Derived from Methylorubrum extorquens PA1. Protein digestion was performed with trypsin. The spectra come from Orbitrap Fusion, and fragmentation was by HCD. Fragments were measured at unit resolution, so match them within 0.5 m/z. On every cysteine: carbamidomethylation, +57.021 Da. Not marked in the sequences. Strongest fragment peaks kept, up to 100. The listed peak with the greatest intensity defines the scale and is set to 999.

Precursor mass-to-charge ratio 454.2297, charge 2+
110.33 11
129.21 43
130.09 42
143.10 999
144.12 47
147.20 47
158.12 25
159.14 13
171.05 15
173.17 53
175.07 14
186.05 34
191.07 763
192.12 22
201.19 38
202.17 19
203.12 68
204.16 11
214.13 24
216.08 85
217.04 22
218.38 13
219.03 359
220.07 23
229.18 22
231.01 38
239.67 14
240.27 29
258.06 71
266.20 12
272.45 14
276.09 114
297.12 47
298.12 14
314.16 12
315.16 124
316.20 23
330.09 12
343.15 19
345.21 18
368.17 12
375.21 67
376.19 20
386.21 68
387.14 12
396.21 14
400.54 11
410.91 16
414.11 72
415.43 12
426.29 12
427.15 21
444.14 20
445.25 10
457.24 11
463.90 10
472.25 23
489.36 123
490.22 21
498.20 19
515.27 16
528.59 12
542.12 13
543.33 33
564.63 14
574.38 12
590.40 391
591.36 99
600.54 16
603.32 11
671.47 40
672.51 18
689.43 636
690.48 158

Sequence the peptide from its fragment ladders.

Taking the precursor at m/z 454.2297 with its charge of 2+, we get a neutral mass of 906.445 Da.

y fragments, read from the C-terminus, starting with one water and one proton (19.018):
y1 147.20: +128.18 = K/Q
y2 276.09: +128.89 = E
y3 375.21: +99.12 = V
y4 489.36: +114.15 = N
y5 590.40: +101.04 = T
y6 689.43: +99.03 = V
The gap from the last y ion to the whole peptide (MH+) is 218.02, which corresponds to a gap (could be A + F, or A + M(+15.99), or M + S, in either order)

Result: [218.02]VTNVE(K/Q), incomplete where a mass is shown.

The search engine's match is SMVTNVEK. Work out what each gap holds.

The gap of 218.02 is SM, calculated 218.073.
Calculated mass 906.448 Da; observed 906.445 Da.

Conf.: very strong
Fragment assignments:
y1-H2O	129.21
y1	147.20
a2	191.07
b2-H2O	201.19
b2	219.03
y2	276.09
y3	375.21
y3 isotope	376.19
y4-NH3	472.25
y4	489.36
y4 isotope	490.22
y5	590.40
y5 isotope	591.36
y6-H2O	671.47
y6-H2O isotope	672.51
y6	689.43
y6 isotope	690.48